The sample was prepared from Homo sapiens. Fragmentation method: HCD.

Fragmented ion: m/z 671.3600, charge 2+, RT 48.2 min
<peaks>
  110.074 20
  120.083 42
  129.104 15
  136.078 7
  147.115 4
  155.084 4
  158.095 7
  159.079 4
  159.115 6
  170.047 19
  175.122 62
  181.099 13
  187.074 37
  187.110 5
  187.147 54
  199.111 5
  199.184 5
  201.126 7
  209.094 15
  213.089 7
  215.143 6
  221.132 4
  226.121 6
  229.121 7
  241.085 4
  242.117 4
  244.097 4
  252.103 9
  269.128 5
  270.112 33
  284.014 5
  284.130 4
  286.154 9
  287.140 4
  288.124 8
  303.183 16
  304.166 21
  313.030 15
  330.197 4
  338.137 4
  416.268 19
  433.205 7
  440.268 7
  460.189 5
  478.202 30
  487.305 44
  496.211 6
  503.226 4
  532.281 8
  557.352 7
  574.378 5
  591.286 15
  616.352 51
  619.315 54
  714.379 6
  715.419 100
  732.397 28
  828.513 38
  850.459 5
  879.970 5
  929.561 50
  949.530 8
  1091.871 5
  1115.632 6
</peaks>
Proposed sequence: EPGETIVEALQR
How sure: near certain
Chemical formula: C57H96N16O21 | Source protein: 8-oxo-dGDP phosphatase NUDT18 (NUDT18, Q6ZVK8) | Residues: 79-90 | Species: Homo sapiens | Precursor neutral mass: 1340.705 Da | Order not shown by the fragments: E1-P2
Explained peaks: y6 = 715.42; y1 = 175.12; y5 = 616.35; y8 = 929.56; y4 = 487.31; y7 = 828.51; internal GET-H2O = 270.11; y3 = 416.27; y2 = 303.18; b2-H2O = 209.09; y2-NH3 = 286.15; internal GET = 288.12; y1-NH3 = 158.10; b5-H2O = 496.21; y10 = 1115.63; a2 = 199.11; b3 = 284.13